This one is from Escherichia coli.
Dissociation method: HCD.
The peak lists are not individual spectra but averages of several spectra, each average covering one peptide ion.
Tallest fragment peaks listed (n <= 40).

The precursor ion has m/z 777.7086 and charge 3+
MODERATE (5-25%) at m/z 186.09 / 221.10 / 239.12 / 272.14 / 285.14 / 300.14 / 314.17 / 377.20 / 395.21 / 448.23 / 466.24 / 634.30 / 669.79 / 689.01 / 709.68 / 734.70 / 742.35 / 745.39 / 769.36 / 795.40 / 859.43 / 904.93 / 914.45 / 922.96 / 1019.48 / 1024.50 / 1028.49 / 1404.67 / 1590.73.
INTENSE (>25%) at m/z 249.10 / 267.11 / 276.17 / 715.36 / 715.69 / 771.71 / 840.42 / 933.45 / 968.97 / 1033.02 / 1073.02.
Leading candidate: EHKAGEPVGYGGTWVSERDTR, highly likely, 90%
Modified residues: none
Share of listed intensity explained: 66%
Backbone bonds with an ion: 8 of 20
Order not fixed by the main ion series: P7-V8, G9-D19, T20-R21
Assigned peaks:
239.12,a2
249.10,b2-H2O
267.11,b2
272.14,RD internal
276.17,y2
377.20,b3-H2O
395.21,b3
448.23,b4-H2O
466.24,b4
634.30,b6-H2O
689.01,y19+++
734.70,y20+++
742.35,y13++
771.71,parent-H2O+++
840.42,y15++
904.93,y16++
933.45,y17++
968.97,y18++
1019.48,b19-H2O++
1024.50,y19-NH3++
1028.49,b19++
1033.02,y19++